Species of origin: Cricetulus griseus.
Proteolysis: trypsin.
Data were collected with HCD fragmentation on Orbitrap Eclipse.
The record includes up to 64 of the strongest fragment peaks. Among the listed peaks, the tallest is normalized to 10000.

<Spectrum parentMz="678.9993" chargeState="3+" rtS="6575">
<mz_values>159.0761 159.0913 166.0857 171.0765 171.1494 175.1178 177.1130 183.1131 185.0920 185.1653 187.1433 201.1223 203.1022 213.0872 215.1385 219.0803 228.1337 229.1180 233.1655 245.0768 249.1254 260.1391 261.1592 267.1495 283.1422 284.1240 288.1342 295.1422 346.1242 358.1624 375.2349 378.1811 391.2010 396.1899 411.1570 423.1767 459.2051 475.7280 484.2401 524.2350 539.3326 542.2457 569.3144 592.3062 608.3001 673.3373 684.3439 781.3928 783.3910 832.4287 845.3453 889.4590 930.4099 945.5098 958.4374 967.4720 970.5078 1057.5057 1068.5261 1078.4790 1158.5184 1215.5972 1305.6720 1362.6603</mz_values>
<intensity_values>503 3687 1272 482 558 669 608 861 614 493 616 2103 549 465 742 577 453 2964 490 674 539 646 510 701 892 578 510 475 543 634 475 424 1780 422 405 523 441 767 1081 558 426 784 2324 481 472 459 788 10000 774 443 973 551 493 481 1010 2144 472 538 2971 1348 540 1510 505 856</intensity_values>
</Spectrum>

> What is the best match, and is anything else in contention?
LDETTLFFTWPDGHVTR (99%)

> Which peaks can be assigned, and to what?
159.09 imm. W; 175.12 y_1; 185.09 PD-CO internal; 187.14 TL-CO internal; 201.12 a_2; 203.10 TT internal; 213.09 PD internal; 215.14 TL internal; 229.12 b_2; 233.17 LF-CO internal; 245.08 DE internal; 249.13 FT internal; 260.14 TW-CO internal; 261.16 LF internal; 267.15 FF-CO internal; 288.13 TW internal; 295.14 FF internal; 346.12 DET internal; 358.16 b_3; 375.23 y_3; 378.18 FFT-H2O internal; 391.20 y_7(2+); 396.19 FFT internal; 459.21 b_4; 475.73 y_8-NH3(2+); 484.24 y_8(2+); 542.25 b_5-H2O; 569.31 y_5; 608.30 y_10(2+); 673.34 b_6; 684.34 y_6; 781.39 y_7; 967.47 b_8; 1068.53 b_9; 1215.60 y_10; 1362.66 y_11

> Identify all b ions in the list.
b2, b3, b4, b6, b8 and b9.